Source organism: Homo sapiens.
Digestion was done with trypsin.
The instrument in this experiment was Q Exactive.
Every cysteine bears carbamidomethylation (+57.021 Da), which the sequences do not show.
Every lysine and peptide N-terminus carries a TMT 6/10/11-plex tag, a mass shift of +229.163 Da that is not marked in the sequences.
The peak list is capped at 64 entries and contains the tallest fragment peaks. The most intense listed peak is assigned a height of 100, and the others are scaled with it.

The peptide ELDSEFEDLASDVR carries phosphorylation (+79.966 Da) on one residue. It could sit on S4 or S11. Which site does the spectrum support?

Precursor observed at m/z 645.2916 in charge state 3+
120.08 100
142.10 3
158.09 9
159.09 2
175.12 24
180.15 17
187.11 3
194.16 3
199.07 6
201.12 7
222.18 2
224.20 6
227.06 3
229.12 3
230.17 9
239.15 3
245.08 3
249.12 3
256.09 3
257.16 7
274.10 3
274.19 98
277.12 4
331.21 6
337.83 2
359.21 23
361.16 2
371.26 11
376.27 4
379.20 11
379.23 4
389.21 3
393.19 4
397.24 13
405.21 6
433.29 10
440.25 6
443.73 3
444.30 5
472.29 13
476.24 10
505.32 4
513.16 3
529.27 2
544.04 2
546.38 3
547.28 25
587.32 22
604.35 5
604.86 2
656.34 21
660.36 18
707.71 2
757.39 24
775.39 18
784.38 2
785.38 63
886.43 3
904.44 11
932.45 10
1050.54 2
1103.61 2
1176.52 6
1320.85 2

site: S4 | peptide: ELDS[+79.9663]EFEDLASDVR. The modification must be on S4, not on S11, to fit y5 at 547.28, y6 at 660.36 and y7 at 775.39.

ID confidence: 0.99
Ions assigned:
ion	m/z
F immonium	120.08
y1-NH3	158.09
y1	175.12
int. LD-CO	201.12
int. ED-H2O	227.06
int. LD	229.12
whole tag	230.17
int. ED	245.08
int. EF-CO	249.12
int. ASD-H2O	256.09
y2-NH3	257.16
int. ASD	274.10
y2	274.19
int. EF	277.12
a1	331.21
b1	359.21
y7-H2O(2+)	379.20
y3	389.21
a2	444.30
b2	472.29
y4	476.24
y5-H2O	529.27
y5	547.28
b3	587.32
b4-H3PO4	656.34
y6	660.36
y7	775.39
b5-H3PO4	785.38
y8-H2O	886.43
b6-H3PO4	932.45
b8-H3PO4	1176.52